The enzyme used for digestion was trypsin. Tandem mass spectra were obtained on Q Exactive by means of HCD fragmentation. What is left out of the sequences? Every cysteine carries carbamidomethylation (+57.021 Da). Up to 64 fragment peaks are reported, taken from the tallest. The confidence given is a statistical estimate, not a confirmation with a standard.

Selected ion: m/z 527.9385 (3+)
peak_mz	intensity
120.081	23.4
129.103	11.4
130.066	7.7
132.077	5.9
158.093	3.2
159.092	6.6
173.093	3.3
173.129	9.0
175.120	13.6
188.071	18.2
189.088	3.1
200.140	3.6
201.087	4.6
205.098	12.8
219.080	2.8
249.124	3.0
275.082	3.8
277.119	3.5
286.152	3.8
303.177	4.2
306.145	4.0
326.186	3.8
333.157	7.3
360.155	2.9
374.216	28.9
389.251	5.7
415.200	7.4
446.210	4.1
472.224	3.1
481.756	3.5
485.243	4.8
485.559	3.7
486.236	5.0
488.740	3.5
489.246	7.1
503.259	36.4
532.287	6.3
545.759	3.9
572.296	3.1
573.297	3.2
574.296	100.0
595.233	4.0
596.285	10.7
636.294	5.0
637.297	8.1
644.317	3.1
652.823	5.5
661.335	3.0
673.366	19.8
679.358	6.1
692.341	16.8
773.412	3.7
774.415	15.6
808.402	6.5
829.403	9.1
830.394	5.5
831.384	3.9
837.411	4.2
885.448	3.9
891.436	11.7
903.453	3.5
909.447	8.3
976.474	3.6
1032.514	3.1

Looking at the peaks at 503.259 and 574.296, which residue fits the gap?
Observed 71.037, residue mass 71.037, matched to alanine (A).

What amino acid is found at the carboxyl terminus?
Arginine, written R.

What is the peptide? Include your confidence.
AKNAFFETVAEAQR 0.99

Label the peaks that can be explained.
120.08 immonium F, 158.09 y1-NH3, 173.09 internal AE-CO, 175.12 y1, 200.14 b2, 201.09 internal AE, 249.12 internal FE-CO, 277.12 internal FE, 286.15 y2-NH3, 303.18 y2, 333.16 internal NAF, 374.22 y3, 486.24 y4-NH3, 503.26 y4, 532.29 b5, 574.30 y5, 596.29 b11-NH3++, 673.37 y6, 679.36 b6, 774.42 y7, 808.40 b7, 885.45 y8-H2O, 891.44 b8-H2O, 903.45 y8, 909.45 b8, 1032.51 y9-H2O